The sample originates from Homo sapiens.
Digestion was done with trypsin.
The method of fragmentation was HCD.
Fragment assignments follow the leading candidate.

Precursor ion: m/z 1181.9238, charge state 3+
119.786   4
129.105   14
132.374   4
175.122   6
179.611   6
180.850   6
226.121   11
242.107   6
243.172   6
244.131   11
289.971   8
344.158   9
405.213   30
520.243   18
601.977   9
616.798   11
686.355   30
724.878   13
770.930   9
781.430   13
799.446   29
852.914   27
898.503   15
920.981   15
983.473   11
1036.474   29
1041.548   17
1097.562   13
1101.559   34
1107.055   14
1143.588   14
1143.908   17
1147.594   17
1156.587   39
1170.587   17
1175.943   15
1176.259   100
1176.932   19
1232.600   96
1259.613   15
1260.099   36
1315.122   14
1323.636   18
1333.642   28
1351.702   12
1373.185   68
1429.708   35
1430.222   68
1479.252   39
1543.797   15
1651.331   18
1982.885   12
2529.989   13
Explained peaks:
175.122: y1
226.121: b2-H2O
244.131: b2
344.158: internal SQQ
405.213: y3
520.243: y4
616.798: y10++
686.355: b6
724.878: b13++
781.430: b14++
799.446: b7
852.914: y14++
898.503: b8
1036.474: y8
1041.548: b18++
1097.562: b19-NH3++
1147.594: b20-H2O++
1156.587: b20++
1176.259: precursor-NH3+++
1232.600: y10
1259.613: y21++
1315.122: y22-NH3++
1323.636: y22++
1333.642: y11
1373.185: y23++
1429.708: y24++
1479.252: y25++
1543.797: b14-H2O
1982.885: y16
Hits:
1. DKSQQVIVQGVHELYDLEETPVSWKDDTER (99%)
Elemental formula: C154H239N41O55; Theoretical neutral mass: 3542.7165 Da; Intensity explained: 68%; Precursor neutral mass: 3542.750 Da